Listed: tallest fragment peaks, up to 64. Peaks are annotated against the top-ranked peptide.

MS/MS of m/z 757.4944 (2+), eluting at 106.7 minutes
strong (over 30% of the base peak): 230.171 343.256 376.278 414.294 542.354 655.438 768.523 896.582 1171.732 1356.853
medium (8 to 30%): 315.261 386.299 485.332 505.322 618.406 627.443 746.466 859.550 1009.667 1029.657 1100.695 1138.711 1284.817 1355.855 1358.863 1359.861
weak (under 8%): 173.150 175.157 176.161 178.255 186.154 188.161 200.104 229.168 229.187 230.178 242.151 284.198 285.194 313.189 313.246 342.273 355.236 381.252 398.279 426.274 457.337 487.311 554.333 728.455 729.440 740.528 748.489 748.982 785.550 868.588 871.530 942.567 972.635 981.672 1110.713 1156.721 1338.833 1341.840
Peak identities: y1 at 376.278, y2 at 505.322, y3 at 618.406, y4 at 746.466, y5 at 859.550, y6 at 972.635, y7 at 1029.657, y8 at 1100.695, y9 at 1171.732, b1 at 343.256, b2 at 414.294, b3 at 485.332, b4 at 542.354, b5 at 655.438, b6 at 768.523, b7 at 896.582, b8 at 1009.667, b9 at 1138.711, y2-H2O at 487.311, y4-H2O at 728.455, y4-NH3 at 729.440, a1 at 315.261, a2 at 386.299, a3 at 457.337, a5 at 627.443, a6 at 740.528, a7 at 868.588, a8 at 981.672, a9 at 1110.713, parent-H2O(2+) at 748.489, parent-NH3(2+) at 748.982, int(AAG) at 200.104, int(LQ) at 242.151, int(GLL) at 284.198, int(AAGL) at 313.189, int(LLQ) at 355.236, cleaved tag at 230.171
Candidate: [TMT6plex]-LAAGLLQLEK[TMT6plex] (confident, 99%)
Molecular formula: C64[13C]8H126N14[15N]2O18 | Calculated monoisotopic mass: 1512.9645 Da | Mass error: +6.4 ppm | Source protein: Chemotaxis protein CheA (Dhaf_4155, B8FTS1) | Organism: Desulfitobacterium hafniense | Order taken from the database: none

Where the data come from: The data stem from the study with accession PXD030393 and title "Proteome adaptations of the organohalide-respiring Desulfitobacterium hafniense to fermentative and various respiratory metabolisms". The biological material was derived from Desulfitobacterium hafniense DCB-2. The sample: strain: DCB-2; material: cells; extract: OFF-Gel peptide fraction; fraction: 07. Proteolytic enzyme: trypsin. Tandem mass spectra were obtained on Orbitrap Fusion Lumos by means of HCD fragmentation.